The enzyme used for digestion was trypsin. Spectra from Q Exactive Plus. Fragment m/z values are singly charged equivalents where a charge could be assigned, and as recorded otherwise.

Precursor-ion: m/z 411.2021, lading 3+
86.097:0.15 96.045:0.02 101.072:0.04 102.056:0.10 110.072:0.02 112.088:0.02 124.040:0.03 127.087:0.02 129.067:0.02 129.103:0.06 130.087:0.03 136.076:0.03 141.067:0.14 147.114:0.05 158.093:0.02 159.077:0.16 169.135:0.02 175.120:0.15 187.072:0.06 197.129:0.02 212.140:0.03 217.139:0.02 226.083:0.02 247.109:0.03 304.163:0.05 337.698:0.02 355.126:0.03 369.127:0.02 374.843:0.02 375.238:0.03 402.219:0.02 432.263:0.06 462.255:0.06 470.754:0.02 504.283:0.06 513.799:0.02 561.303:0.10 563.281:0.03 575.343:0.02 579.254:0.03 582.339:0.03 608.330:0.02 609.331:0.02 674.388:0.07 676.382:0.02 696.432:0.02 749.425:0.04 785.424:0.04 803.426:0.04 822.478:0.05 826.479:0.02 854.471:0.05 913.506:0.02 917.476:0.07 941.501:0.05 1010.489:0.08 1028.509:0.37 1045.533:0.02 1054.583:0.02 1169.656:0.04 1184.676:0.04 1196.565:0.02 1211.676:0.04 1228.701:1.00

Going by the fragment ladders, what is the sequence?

The uncharged mass of the precursor at m/z 411.2021 (3+) is 1230.584 Da.

y ladder, read from the C-terminal end, beginning with water plus a proton (19.018):
y1 175.120: +156.102 = R
y2 304.163: +129.043 = E
y3 432.263: +128.100 = K
y4 561.303: +129.040 = E
y5 674.388: +113.085 = L/I
y6 803.426: +129.038 = E
y7 917.476: +114.050 = N
y8 1045.533: +128.057 = Q
Gap between the last y ion and the whole peptide (MH+): 186.06 = a gap (could be A + D, or E + G, in either order)

Putting the steps together: [186.06]QNELEKER. This is not a full sequence. L is written for L/I.

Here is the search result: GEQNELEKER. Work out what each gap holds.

The gap of 186.06 is GE, calculated 186.064.
The peptide's calculated mass is 1230.584 Da.

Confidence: 99%
Labelled peaks: 86.097 -> L/I immonium, 101.072 -> Q immonium, 102.056 -> E immonium, 112.088 -> R-NH3 immonium, 158.093 -> y(1)-NH3, 159.077 -> a(2), 175.120 -> y(1), 187.072 -> b(2), 304.163 -> y(2), 337.698 -> y(5)++, 402.219 -> y(6)++, 432.263 -> y(3), 561.303 -> y(4), 674.388 -> y(5), 785.424 -> y(6)-H2O, 803.426 -> y(6), 917.476 -> y(7), 1028.509 -> y(8)-NH3, 1045.533 -> y(8)